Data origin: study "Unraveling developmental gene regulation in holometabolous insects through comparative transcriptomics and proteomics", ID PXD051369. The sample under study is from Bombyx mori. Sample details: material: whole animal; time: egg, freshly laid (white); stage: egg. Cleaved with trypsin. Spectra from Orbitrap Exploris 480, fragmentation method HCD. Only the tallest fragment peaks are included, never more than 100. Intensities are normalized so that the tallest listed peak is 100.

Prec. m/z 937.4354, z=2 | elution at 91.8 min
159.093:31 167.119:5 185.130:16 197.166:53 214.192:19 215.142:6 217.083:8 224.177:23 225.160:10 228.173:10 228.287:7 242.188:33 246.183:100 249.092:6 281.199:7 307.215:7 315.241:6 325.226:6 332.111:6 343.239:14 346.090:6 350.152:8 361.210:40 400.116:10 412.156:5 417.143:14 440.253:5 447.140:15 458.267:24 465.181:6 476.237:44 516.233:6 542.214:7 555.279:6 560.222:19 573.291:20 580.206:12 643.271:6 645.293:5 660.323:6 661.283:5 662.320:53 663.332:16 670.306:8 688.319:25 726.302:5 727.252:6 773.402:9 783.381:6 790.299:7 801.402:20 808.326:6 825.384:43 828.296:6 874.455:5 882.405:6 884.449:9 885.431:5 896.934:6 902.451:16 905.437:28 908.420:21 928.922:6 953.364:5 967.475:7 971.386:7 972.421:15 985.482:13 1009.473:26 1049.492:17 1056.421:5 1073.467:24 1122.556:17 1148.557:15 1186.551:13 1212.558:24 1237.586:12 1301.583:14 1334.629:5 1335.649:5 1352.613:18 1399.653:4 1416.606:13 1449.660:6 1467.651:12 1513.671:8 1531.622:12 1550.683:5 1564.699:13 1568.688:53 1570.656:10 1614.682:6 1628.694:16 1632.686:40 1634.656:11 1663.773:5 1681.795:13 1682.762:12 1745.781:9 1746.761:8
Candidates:
1. KITDDDLTM[+15.9949]YWDDVK 0.99
Modifications: oxidation on M9
Calculated mass: 1872.8451 Da
Explained intensity: 77%
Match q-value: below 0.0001
Precursor neutral mass: 1872.856 Da
Residues whose order the peaks leave open: V14-K15
Marked peaks: 159.093 = imm W, 214.192 = a2, 215.142 = internal IT, 217.083 = internal TD, 224.177 = b2-H2O, 225.160 = b2-NH3, 228.173 = y2-H2O, 242.188 = b2, 246.183 = y2, 249.092 = internal TM[+15.9949], 315.241 = a3, 325.226 = b3-H2O, 332.111 = internal TDD, 343.239 = b3, 346.090 = internal DDD, 350.152 = internal YW, 361.210 = y3, 412.156 = internal TM[+15.9949]Y, 417.143 = internal WDD, 440.253 = b4-H2O, 447.140 = internal TDDD, 458.267 = b4, 465.181 = internal YWD, 476.237 = y4, 555.279 = b5-H2O, 573.291 = b5, 580.206 = internal YWDD, 645.293 = y5-NH3, 660.323 = a6, 662.320 = y5, 670.306 = b6-H2O, 688.319 = b6, 801.402 = b7, 808.326 = y13-NH3²⁺, 825.384 = y6, 874.455 = a8, 884.449 = b8-H2O, 885.431 = b8-NH3, 902.451 = b8, 905.437 = precursor-CH4SO²⁺, 908.420 = y7-CH4SO, 928.922 = precursor-NH3²⁺, 972.421 = y7, 1009.473 = y8-CH4SO, 1049.492 = b9, 1073.467 = y8, 1122.556 = y9-CH4SO, 1148.557 = b10-CH4SO, 1186.551 = y9, 1212.558 = b10, 1237.586 = y10-CH4SO, 1301.583 = y10, 1334.629 = b11-CH4SO, 1352.613 = y11-CH4SO, 1416.606 = y11, 1449.660 = b12-CH4SO, 1513.671 = b12, 1531.622 = y12, 1564.699 = b13-CH4SO, 1568.688 = y13-CH4SO, 1614.682 = y13-H2O, 1628.694 = b13, 1632.686 = y13, 1745.781 = y14